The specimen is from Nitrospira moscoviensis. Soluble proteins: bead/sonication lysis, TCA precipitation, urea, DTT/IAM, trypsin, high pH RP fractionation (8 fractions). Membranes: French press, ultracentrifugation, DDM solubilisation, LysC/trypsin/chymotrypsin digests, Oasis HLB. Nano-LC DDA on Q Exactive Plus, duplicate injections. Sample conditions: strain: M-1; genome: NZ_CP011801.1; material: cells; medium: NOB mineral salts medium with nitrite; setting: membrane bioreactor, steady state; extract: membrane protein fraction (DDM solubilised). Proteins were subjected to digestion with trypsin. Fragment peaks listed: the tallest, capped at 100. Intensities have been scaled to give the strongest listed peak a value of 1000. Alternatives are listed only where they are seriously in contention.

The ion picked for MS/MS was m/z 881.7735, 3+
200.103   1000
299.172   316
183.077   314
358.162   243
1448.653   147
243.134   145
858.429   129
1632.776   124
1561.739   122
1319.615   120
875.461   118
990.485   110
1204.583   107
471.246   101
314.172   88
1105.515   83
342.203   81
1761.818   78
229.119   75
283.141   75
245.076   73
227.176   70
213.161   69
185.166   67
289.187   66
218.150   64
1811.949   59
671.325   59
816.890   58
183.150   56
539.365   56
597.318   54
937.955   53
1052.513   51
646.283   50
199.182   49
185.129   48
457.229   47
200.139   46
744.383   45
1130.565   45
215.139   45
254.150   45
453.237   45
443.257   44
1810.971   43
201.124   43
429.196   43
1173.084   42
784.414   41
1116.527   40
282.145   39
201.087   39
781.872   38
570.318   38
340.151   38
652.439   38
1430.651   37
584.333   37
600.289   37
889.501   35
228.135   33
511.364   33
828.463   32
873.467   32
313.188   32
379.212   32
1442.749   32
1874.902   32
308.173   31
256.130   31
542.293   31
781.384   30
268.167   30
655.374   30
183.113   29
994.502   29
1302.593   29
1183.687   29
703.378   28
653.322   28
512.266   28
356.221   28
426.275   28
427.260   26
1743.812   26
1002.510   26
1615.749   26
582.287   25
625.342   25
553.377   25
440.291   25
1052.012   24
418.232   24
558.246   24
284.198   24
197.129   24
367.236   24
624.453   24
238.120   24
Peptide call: AQVLEDLLEALEDVDDATREEAAK
Confidence in the match: 99%
Other candidates: nothing close
Mods: none
Molecular formula: C111H183N29O45
Calculated mass: 2642.2923 Da
Error: +2.4 ppm
Matched intensity: 74%
Cleavages seen: 19 of 23
Measured neutral mass: 2642.299 Da
Residues the ladder does not order: A1-Q2, A17-T18, R19-E20, A23-K24
Fragment ions: 183.077 (b2-17), 185.129 (int AL), 185.166 (int VL-28), 199.182 (int LL-28), 200.103 (b2), 200.139 (y2-18), 201.087 (int EA), 201.124 (y2-17), 213.161 (int VL), 215.139 (int LE-28), 218.150 (y2), 227.176 (int LL), 228.135 (int QV), 229.119 (int DL), 243.134 (int LE), 245.076 (int ED), 282.145 (b3-17), 289.187 (y3), 299.172 (b3), 314.172 (int LEA), 340.151 (int LED-18), 342.203 (int VLE), 356.221 (int LLE), 358.162 (int LED), 418.232 (y4), 427.260 (int LLEA), 429.196 (int ALED), 457.229 (int VLED), 471.246 (int LEDL), 703.378 (y6), 816.890 (y15^2), 858.429 (y8-17), 875.461 (y8), 937.955 (y17^2), 990.485 (y9), 994.502 (y18^2), 1052.012 (y19^2), 1052.513 (y19^2 13C), 1105.515 (y10), 1116.527 (y20^2), 1173.084 (y21^2), 1204.583 (y11), 1302.593 (y12-17), 1319.615 (y12), 1430.651 (y13-18), 1448.653 (y13), 1561.739 (y14), 1615.749 (y15-17), 1632.776 (y15), 1743.812 (y16-18), 1761.818 (y16), 1874.902 (y17)
Likely co-fragmented peptide: GLHAFAFNPIPANFTDPGTIAQLQETFIFWR (4+), giving 308.173 (b3), 379.212 (b4), 597.318 (b6), 744.383 (b7)